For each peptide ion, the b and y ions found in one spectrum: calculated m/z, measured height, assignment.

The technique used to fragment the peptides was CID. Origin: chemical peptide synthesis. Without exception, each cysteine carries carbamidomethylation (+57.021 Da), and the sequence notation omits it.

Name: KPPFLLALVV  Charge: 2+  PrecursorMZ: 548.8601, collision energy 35
217.155 14 y2
226.155 1 b2
323.208 1 b3
330.239 2 y3
384.244 2 b7(2+)
401.276 3 y4
440.786 42 b8(2+)
470.276 3 b4
490.321 100 b9(2+)
514.360 2 y5
583.360 5 b5
627.444 2 y6
696.444 8 b6
767.481 13 b7
774.512 1 y7
871.565 1 y8
880.565 56 b8
968.618 1 y9
979.634 25 b9

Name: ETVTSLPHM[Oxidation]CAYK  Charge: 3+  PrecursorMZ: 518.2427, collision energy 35
147.113 1 y1
191.110 1 y3(2+)
231.098 1 b2
271.126 1 y4(2+)
310.176 1 y2
330.166 1 b3
381.213 8 y3
413.173 64 y6(2+)
431.214 1 b4
433.224 1 b8(2+)
461.699 35 y7(2+)
506.742 68 b9(2+)
541.244 1 y4
561.757 74 y9(2+)
586.757 1 b10(2+)
612.281 100 y10(2+)
622.276 1 b11(2+)
631.330 1 b6
661.815 18 y11(2+)
688.279 1 y5
703.808 1 b12(2+)
712.339 1 y12(2+)
728.383 1 b7
825.338 2 y6
865.441 1 b8
922.391 1 y7
1035.475 1 y8
1122.507 1 y9

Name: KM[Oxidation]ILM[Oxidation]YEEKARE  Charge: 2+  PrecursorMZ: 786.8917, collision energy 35
276.138 21 b2
304.162 5 y2
375.199 6 y3
381.193 1 y6(2+)
389.222 2 b3
471.227 100 b7(2+)
502.306 12 b4
503.294 11 y4
536.242 14 y8(2+)
599.796 36 b9(2+)
632.336 11 y5
635.315 16 b10(2+)
649.326 22 y10(2+)
649.341 22 b5
722.844 40 y11(2+)
761.379 18 y6
812.404 3 b6
924.442 3 y7
941.447 47 b7
1070.490 19 b8
1071.478 10 y8
1184.562 8 y9
1198.585 49 b9
1269.622 3 b10
1297.646 23 y10
1425.723 6 b11
1444.681 5 y11

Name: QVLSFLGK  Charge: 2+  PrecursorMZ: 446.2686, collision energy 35
147.113 2 y1
204.134 28 y2
228.134 12 b2
232.647 1 y4(2+)
276.163 1 y5(2+)
317.218 37 y3
332.705 43 y6(2+)
341.218 3 b3
382.239 1 y7(2+)
464.287 66 y4
551.319 100 y5
575.319 1 b5
664.403 58 y6
688.403 1 b6
745.424 1 b7
763.471 1 y7

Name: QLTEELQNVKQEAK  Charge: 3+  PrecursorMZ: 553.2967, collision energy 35
218.150 16 y2
242.150 4 b2
302.177 2 y5(2+)
343.198 3 b3
347.193 1 y3
351.711 2 y6(2+)
408.732 16 y7(2+)
472.240 1 b4
472.762 100 y8(2+)
475.251 3 y4
529.304 44 y9(2+)
592.320 1 b10(2+)
593.825 73 y10(2+)
601.283 2 b5
603.346 2 y5
656.349 1 b11(2+)
658.346 53 y11(2+)
702.414 2 y6
708.870 63 y12(2+)
714.367 3 b6
720.870 11 b12(2+)
756.389 3 b13(2+)
765.412 4 y13(2+)
1055.537 1 b9